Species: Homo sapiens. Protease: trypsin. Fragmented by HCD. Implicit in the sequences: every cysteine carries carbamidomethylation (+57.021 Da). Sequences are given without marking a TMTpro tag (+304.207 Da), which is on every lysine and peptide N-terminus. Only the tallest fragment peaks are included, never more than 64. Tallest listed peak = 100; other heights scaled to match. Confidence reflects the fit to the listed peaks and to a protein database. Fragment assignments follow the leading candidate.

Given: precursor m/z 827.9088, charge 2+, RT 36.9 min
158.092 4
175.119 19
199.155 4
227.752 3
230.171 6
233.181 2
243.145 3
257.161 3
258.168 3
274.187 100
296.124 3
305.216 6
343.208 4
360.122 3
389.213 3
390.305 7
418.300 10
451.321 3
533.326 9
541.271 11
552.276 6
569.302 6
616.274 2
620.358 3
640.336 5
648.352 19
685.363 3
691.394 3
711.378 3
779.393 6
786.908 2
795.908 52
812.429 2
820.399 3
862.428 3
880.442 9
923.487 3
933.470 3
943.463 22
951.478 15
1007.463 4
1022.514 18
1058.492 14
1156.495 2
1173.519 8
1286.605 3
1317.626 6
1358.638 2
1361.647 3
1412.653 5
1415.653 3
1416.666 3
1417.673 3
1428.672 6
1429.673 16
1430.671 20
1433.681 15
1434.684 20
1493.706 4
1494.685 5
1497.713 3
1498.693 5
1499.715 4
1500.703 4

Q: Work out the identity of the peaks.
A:
* 175.119 = y1 +R
* 274.187 = y2 +V
* 389.213 = y3 +D
* 1007.463 = y9
* 418.300 = b1 +I
* 533.326 = b2 +D
* 648.352 = b3 +D
* 779.393 = b4 +M
* 880.442 = b5 +T
* 951.478 = b6 +A
* 1022.514 = b7 +A
* 158.092 = y1-NH3
* 257.161 = y2-NH3
* 569.302 = y5-CH4SO
* 616.274 = y5-NH3
* 711.378 = y7-CH4SO
* 812.429 = y8-CH4SO
* 943.463 = y9-CH4SO
* 1058.492 = y10-CH4SO
* 1173.519 = y11-CH4SO
* 862.428 = b5-H2O
* 933.470 = b6-H2O
* 1317.626 = b10-CH4SO
* 390.305 = a1
* 620.358 = a3
* 923.487 = a6
* 795.908 = parent-CH4SO^2+
* 360.122 = internal PM[+15.9949]D
* 305.216 = intact tag

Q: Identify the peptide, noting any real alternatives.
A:
- IDDMTAAPM[+15.9949]DVR (confidence 0.99)

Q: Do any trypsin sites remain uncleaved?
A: Zero.

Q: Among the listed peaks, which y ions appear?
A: y1, y2, y3 and y9.

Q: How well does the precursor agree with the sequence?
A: We calculate m/z 827.9086, so the error is +0.2 ppm.

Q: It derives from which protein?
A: Replication protein A 32 kDa subunit (RPA2, P15927), residues 94 to 105.